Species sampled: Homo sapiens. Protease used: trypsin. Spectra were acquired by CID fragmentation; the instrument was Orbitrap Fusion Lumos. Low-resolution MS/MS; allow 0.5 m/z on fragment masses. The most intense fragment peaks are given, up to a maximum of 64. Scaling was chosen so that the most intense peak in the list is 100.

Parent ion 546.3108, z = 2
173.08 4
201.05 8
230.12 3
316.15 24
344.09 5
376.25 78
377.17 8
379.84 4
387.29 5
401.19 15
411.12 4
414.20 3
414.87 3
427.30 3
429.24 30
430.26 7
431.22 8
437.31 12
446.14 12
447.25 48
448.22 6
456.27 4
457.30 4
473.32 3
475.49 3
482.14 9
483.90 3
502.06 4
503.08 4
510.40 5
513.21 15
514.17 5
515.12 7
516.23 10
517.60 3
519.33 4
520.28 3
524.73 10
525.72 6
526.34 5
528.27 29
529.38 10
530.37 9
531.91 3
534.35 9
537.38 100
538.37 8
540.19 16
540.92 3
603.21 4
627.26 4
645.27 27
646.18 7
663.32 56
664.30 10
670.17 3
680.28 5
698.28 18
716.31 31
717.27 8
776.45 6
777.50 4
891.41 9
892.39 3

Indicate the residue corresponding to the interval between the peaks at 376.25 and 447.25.
Subtraction gives 71.00, which matches the residue mass of alanine (A) (71.04).

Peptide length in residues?
It contains 8 residues.

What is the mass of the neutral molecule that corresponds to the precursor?
1090.607 Da = 2 × (m/z − 1.00728).

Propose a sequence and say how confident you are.
SLDIDTAK[+229.1629]
Confidence: 0.99
Close rivals: none in contention

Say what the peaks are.
p-H2O^2+ at 537.38; y1 at 376.25; y4 at 663.32; y2 at 447.25; b7 at 716.31; b4 at 429.24; b6 at 645.27; b3 at 316.15; b7-H2O at 698.28; a4 at 401.19; y6^2+ at 446.14; y6-H2O^2+ at 437.31; y4 iso1 at 664.30; a5 at 516.23; y6 at 891.41; y1 iso1 at 377.17; b2 at 201.05; b7 iso1 at 717.27; b6 iso1 at 646.18; y2 iso1 at 448.22; y5 at 776.45; b4-H2O at 411.12; a2 at 173.08; y5 iso1 at 777.50; b6-H2O at 627.26; y6 iso1 at 892.39

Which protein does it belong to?
DCN1-like protein 5 (DCUN1D5, Q9BTE7), residues 156 to 163.

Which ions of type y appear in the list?
y1, y2, y4, y5 and y6.

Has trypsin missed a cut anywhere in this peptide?
None were missed.

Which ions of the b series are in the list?
b2, b3, b4, b6 and b7.